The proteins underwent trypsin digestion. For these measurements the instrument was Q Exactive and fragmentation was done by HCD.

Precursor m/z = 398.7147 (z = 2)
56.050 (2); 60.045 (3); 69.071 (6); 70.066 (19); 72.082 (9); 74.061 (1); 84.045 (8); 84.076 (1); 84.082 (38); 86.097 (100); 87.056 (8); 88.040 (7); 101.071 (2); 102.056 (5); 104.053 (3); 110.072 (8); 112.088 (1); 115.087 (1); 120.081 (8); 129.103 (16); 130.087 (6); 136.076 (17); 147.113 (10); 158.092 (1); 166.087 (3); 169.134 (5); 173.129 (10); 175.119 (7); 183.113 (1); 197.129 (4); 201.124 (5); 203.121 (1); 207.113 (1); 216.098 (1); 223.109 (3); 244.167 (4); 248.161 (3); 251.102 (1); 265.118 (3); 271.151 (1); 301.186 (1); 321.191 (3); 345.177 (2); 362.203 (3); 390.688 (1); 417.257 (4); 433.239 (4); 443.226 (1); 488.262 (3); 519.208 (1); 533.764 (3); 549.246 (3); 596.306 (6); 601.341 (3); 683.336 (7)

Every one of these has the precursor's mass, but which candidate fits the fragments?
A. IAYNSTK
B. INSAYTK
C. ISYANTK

C, i.e. ISYANTK.

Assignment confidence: 0.99
Fragment assignments: 86.097 = imm(L/I) | 84.082 = imm(K-17) | 136.076 = imm(Y) | 129.103 = y1-18 | 147.113 = y1 | 173.129 = a2 | 87.056 = imm(N) | 683.336 = y6 | 596.306 = y5 | 130.087 = y1-17 | 201.124 = b2 | 433.239 = y4 | 248.161 = y2 | 362.203 = y3 | 223.109 = int. SY-28 | 60.045 = imm(S) | 345.177 = y3-17 | 216.098 = int. NT | 183.113 = b2-18 | 251.102 = int. SY | 74.061 = imm(T)